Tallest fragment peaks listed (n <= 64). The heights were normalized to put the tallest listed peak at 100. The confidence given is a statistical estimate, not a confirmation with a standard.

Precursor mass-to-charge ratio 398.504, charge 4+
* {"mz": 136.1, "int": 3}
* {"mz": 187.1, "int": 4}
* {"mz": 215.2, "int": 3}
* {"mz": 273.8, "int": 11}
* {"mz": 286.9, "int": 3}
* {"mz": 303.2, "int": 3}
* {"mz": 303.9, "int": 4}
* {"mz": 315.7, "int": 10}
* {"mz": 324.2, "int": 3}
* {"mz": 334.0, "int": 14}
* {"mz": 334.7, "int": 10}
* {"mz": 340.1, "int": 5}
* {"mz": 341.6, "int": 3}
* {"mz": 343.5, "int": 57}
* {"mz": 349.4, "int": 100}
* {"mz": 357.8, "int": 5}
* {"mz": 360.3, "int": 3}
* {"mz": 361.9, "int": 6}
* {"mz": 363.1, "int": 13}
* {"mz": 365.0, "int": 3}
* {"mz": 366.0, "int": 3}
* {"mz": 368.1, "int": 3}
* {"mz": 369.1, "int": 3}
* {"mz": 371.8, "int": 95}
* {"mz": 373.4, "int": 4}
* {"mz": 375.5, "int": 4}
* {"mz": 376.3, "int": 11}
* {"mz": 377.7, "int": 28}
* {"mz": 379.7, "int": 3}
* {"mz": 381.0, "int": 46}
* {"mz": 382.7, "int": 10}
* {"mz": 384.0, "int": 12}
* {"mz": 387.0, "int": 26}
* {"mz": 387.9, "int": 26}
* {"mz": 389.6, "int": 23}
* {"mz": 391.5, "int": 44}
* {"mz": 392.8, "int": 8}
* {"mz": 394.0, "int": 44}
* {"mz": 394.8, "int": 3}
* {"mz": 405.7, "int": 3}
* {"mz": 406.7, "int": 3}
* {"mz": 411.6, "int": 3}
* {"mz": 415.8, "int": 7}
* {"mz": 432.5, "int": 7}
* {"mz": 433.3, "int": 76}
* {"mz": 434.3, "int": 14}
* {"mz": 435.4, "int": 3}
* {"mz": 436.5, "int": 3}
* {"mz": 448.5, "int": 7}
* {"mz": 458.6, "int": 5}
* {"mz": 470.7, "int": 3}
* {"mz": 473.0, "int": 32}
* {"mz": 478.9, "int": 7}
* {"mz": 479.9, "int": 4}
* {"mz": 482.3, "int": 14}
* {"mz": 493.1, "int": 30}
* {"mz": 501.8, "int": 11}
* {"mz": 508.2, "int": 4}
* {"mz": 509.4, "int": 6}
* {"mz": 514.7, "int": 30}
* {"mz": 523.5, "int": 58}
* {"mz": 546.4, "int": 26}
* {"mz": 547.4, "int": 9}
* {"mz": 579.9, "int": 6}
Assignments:
- 376.3: y1 +K[+229.1629]
- 433.3: y2 +G
- 546.4: y3 +L
- 273.8: y3 2+
- 381.0: y5 2+ +LT
- 473.0: b4 2+
- 523.5: b5 2+ +T
- 394.0: precursor-H2O 4+
- 434.3: y2 isotope
- 547.4: y3 isotope
Top hit: [+229.1629]-EK[+229.1629]DLTLGK[+229.1629]
Confidence: leaning, 80%
Next best: none of these (doubtful, 20%)
Measured neutral mass: 1589.987 Da

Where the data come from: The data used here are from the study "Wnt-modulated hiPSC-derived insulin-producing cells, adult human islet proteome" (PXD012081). Source species: Homo sapiens. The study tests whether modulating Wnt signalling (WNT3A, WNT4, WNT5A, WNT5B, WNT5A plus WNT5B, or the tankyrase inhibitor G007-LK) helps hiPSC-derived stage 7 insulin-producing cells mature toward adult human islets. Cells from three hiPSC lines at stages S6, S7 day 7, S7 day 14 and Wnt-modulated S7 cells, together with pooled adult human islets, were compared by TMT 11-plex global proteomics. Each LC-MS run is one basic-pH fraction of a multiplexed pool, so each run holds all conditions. The proteins were cleaved with trypsin. The spectra come from Orbitrap Fusion, and fragmentation was by CID. Fragments were measured at unit resolution, so match them within 0.5 m/z.